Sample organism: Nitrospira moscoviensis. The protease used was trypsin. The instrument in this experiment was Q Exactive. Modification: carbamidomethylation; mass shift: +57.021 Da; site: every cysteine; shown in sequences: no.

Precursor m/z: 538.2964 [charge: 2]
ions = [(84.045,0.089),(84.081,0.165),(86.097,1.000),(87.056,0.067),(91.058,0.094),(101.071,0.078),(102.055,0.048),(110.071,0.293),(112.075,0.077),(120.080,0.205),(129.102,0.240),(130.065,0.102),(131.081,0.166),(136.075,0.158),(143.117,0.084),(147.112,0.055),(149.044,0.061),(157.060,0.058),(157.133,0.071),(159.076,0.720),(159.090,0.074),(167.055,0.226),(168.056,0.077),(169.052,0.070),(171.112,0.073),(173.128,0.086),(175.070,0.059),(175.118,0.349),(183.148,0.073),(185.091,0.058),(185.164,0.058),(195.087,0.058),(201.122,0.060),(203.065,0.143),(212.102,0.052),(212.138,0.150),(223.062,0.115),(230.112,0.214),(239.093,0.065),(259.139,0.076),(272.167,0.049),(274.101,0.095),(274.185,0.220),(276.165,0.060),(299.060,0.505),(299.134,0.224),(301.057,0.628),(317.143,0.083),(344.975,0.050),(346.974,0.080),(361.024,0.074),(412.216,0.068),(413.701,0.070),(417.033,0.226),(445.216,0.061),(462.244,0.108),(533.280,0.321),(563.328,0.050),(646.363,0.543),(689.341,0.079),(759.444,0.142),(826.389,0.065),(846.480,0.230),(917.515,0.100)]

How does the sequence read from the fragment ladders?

The precursor has m/z 538.2964 and charge 2+, which gives a neutral mass of 1074.578 Da.

y series, C-terminal residue first, counted from water plus a proton (19.018):
y1 175.118: +156.100 = R
y2 276.165: +101.047 = T
y3 462.244: +186.079 = W
y4 533.280: +71.036 = A
y5 646.363: +113.083 = L/I
y6 759.444: +113.081 = L/I
y7 846.480: +87.036 = S
y8 917.515: +71.035 = A
From the final y ion to the full peptide (MH+): 158.07 = maybe A + S, or G + T; order not shown

b series from the N-terminal end, starting value H+ (1.007):
b2 159.076: +158.069 = maybe A + S, or G + T; order not shown
b3 230.112: +71.036 = A
b4 317.143: +87.031 = S

These steps get as far as [gap 158.069]ASLLAWTR, leaving the gaps open. I and L are not distinguished.

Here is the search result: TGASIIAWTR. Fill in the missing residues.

TG accounts for the 158.069 gap (calc. 158.069).
Calculated mass 1074.582 Da; observed 1074.578 Da.

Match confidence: confident
Fragment assignments: [(175.118, "y1"), (276.165, "y2"), (462.244, "y3"), (533.280, "y4"), (646.363, "y5"), (759.444, "y6"), (846.480, "y7"), (917.515, "y8"), (159.076, "b2"), (230.112, "b3"), (317.143, "b4"), (259.139, "y2-NH3"), (445.216, "y3-NH3"), (212.102, "b3-H2O"), (299.134, "b4-H2O"), (412.216, "b5-H2O"), (131.081, "a2"), (173.128, "int. SI-CO"), (201.122, "int. SI"), (86.097, "immonium L/I"), (159.090, "immonium W")]